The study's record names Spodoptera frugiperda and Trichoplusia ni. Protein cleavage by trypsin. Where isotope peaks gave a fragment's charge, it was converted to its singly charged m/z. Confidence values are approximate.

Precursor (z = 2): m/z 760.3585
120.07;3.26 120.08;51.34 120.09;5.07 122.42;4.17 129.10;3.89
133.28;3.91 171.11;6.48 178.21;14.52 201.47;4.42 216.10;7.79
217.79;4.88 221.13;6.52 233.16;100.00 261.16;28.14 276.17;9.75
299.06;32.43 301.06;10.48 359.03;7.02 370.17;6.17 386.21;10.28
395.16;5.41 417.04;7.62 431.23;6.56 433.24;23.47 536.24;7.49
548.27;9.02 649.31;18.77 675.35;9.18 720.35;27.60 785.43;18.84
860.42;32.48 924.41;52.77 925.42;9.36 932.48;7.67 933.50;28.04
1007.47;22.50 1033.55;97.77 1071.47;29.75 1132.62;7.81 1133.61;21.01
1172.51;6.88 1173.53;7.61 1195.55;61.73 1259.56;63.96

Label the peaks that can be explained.
433.24: y4
548.27: y5
649.31: y6
720.35: y7
924.41: y9
1071.47: y10
536.24: y10^2+
1172.51: y11
1259.56: y12
261.16: b2
129.10: y1-H2O
860.42: y9-CH4SO
1007.47: y10-CH4SO
1195.55: y12-CH4SO
431.23: b4-H2O
233.16: a2
120.08: F immonium

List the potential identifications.
FISTFGM[+15.9949]ATDQASK
Conf.: 99%

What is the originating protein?
Ragulator complex protein LAMTOR3 homolog (LOC118271993, A0A2H1WSZ5, Spodoptera frugiperda), residues 49 to 62; number of other genes with the same peptide: 1.

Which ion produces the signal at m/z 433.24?
It is y4 at m/z 433.24: the last 4 residues (QASK), charge 1+.

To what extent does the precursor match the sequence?
By calculation the m/z is 760.3585, which means an error of 0.0 ppm.

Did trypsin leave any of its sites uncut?
No site was missed.